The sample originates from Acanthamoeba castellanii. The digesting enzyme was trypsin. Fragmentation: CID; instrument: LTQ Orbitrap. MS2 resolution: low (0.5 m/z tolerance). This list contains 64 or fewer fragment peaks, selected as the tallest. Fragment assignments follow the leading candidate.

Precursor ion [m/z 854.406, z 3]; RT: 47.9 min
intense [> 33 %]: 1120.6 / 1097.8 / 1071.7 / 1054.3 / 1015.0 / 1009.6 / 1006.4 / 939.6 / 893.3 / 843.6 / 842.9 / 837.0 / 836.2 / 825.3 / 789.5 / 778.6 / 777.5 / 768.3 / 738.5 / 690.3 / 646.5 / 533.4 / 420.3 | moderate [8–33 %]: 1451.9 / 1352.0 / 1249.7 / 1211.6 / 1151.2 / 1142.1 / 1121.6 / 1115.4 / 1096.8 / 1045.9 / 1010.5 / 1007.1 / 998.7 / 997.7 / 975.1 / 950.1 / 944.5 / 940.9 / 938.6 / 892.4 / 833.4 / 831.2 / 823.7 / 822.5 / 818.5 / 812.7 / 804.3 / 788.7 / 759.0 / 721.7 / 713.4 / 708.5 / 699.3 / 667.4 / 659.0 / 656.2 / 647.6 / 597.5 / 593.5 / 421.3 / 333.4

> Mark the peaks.
y(3) (333.4), y(4) (420.3), y(5) (533.4), b(12)-18(2+) (597.5), y(6) (646.5), y(6) isotope (647.6), b(14)(2+) (721.7), b(7) (738.5), y(7) (777.5), b(15)(2+) (778.6), y(15)(2+) (812.7), b(8) (825.3), y(8) (892.4), b(17)(2+) (893.3), b(9) (938.6), y(9) (1006.4), b(10) (1009.6), b(10) isotope (1010.5), b(19)(2+) (1015.0), b(20)(2+) (1071.7), b(21)(2+) (1115.4), y(10) (1120.6), y(10) isotope (1121.6), b(12) (1211.6), y(11) (1249.7), y(13) (1451.9)

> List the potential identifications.
1) GHSGWVNSIATTTENNDMILSASR [0.99]